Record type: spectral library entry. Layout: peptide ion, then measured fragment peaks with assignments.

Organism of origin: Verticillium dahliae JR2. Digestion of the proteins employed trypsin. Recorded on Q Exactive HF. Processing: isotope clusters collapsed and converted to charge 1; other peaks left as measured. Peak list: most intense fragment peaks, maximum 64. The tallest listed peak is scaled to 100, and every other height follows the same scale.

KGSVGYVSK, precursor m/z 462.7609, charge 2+
70.066 5
72.082 10 immonium V
84.045 2
84.081 100 immonium K-NH3
86.097 2
91.058 9
101.108 6 a1
110.072 5
129.103 64 y1-H2O
130.087 14 y1-NH3
136.076 6 immonium Y
141.103 2
147.113 19 y1
149.045 1
167.056 10
168.114 2 b2-H2O
169.097 6 b2-NH3
171.113 1
175.119 2
186.124 4 b2
216.135 12 y2-H2O
221.092 1
222.281 2
223.064 5
225.044 4
234.145 44 y2
234.172 2
244.129 2 int. GSV
256.132 1 b3-NH3
299.061 4
301.149 2 int. GSVG
320.160 5 int. VGY
333.214 12 y3
341.018 9
344.230 2 a4
355.199 2 b4-NH3
359.028 84
372.226 2 b4
389.181 4
407.193 4 int. SVGY
412.219 2 b5-NH3
429.088 21
429.245 4 b5
436.217 6
445.242 2
445.737 2
446.204 4
453.754 6 parent-H2O^2
496.277 2 y4
535.290 2 y5-H2O
545.272 4
553.300 14 y5
564.309 2
574.292 2
575.288 5 b6-NH3
592.314 14 b6
652.368 2 y6
663.377 2
691.378 8 b7
739.398 6 y7
778.410 2 b8
796.420 34 y8
907.488 37
924.518 59 parent
Estimated confidence: 99%

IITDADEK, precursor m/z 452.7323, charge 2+
69.071 2
70.066 2
72.082 6
81.254 2
84.082 5 immonium K-NH3
86.097 100 immonium L/I
87.056 1
88.040 3 immonium D
110.072 2
120.082 8
129.103 7 y1-H2O
136.076 2
144.077 2
147.113 6 y1
157.135 2
159.113 16
164.095 1
172.072 5
173.128 3
175.119 5
185.129 2
187.108 14
189.087 2 int. TD-CO
191.119 5
199.181 63 a2
201.124 2
215.137 1
217.083 5 int. TD
219.114 3
221.833 6
225.098 3
227.176 11 b2
240.135 2
244.166 2
258.145 16 y2-H2O
259.165 2
274.117 1
276.157 18 y2
285.088 2
288.120 1 int. TDA
300.192 2
319.143 2
358.209 2
372.137 1
391.183 6 y3
403.146 8 int. TDAD
459.258 7
462.220 16 y4
479.205 1
504.198 1
514.184 2
532.190 2
536.225 18
570.285 4
577.248 5 y5
587.314 5
607.261 13
614.361 9
678.296 42 y6
685.405 2
720.345 7
791.385 7 y7
801.397 2
903.505 14
Estimated confidence: 90%

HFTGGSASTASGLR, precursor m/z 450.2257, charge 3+
110.072 42 immonium H
129.102 7
133.061 6
136.076 8
143.117 7
159.077 6 int. TG
175.119 25 y1
182.155 5
203.733 6
257.139 31 a2
285.134 46 b2
328.687 5
345.223 28 y3
364.028 10
409.699 5
432.257 100 y4
467.836 6
500.228 12 b5
503.294 90 y5
569.247 36 b6-H2O
587.256 31 b6
604.340 28 y6
640.282 11 b7-H2O
655.347 34
658.294 13 b7
691.380 20 y7
727.319 16 b8-H2O
810.333 7
1349.064 12
1349.458 7
Estimated confidence: 99%